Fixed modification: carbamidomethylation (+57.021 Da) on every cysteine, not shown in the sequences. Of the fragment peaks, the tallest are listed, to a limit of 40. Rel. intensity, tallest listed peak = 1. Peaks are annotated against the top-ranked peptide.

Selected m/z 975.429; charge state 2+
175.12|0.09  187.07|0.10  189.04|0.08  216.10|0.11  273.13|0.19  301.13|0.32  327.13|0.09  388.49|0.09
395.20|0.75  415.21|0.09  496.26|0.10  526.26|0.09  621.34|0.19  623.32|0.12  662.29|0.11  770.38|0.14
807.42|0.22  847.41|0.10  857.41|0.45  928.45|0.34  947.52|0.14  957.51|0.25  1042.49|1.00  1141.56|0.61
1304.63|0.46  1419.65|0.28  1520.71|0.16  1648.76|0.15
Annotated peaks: 175.12 [y1 +R] | 395.20 [y3 +GY] | 623.32 [y5 +ID] | 770.38 [y6 +F] | 857.41 [y7 +S] | 928.45 [y8 +A] | 1042.49 [y9 +N] | 1141.56 [y10 +V] | 1304.63 [y11 +Y] | 1419.65 [y12 +D] | 1520.71 [y13 +T] | 187.07 [b2 +GE] | 216.10 [int(NT)]
Best hit: GEENTDYVNASFIDGYR 99%
Modifications: none | Theoretical neutral mass: 1948.8439 Da | Backbone bonds with an ion: 12 of 16 | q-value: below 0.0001 | Protein's organism: Homo sapiens | Neutral mass: 1948.843 Da | Residues the ladder does not order: G1-E2, E3-N4, I13-D14, G15-Y16

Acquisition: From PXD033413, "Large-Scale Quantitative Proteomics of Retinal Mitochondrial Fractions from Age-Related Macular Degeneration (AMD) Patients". Sample from Homo sapiens. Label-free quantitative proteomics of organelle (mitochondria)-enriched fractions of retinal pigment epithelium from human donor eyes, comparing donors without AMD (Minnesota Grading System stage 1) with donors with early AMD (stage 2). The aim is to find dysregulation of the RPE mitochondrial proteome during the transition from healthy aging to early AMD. Sample details: material: retinal pigment epithelium, organelle-enriched fraction; clinical group: early AMD (Minnesota Grading System stage 2). The sample was digested using trypsin. Acquisition was done on Orbitrap Fusion Lumos.